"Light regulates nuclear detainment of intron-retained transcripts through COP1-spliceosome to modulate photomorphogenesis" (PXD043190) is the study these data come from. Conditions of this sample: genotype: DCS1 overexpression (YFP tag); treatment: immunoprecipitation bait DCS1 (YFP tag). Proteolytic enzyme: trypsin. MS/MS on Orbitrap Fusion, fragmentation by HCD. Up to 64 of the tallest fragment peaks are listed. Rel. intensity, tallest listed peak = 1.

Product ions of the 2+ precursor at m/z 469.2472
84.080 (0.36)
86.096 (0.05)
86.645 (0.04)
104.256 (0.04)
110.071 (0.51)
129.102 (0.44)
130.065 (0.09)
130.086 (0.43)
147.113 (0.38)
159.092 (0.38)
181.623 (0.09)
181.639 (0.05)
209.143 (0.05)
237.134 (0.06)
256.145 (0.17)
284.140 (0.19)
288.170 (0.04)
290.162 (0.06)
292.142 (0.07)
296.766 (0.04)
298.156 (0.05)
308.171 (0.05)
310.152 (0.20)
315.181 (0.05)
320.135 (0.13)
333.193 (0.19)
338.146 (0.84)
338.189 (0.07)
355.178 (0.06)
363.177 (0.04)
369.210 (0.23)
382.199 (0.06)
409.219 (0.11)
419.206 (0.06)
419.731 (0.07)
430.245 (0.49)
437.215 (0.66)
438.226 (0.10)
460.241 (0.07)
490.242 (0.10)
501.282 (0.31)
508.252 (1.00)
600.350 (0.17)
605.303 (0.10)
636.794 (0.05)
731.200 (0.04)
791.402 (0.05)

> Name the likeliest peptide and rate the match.
[+42.0106]-GTHVAPWK (near certain)

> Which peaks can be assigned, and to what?
84.08: imm K-NH3, 110.07: imm H, 129.10: y1-H2O+, 130.09: y1-NH3+, 147.11: y1+, 159.09: imm W, 237.13: internal HV, 256.15: internal PW-CO, 284.14: internal PW, 308.17: internal HVA, 310.15: a3+, 315.18: y2-H2O+, 320.14: b3-H2O+, 333.19: y2+, 338.15: b3+, 355.18: internal APW, 369.21: y6++, 409.22: a4+, 419.21: b4-H2O+, 419.73: y7++, 430.25: y3+, 437.22: b4+, 460.24: precursor-H2O++, 490.24: b5-H2O+, 501.28: y4+, 508.25: b5+, 600.35: y5+, 605.30: b6+

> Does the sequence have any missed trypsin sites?
None.

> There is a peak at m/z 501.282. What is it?
The signal at m/z 501.282 is annotated y4+: the last 4 residues (APWK), charge 1+.

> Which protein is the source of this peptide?
Pyridoxine/pyridoxamine 5'-phosphate oxidase 2 (PPOX2, Q9ZPY1), residues 2 to 9 (not unique: other genes encoding it, 1).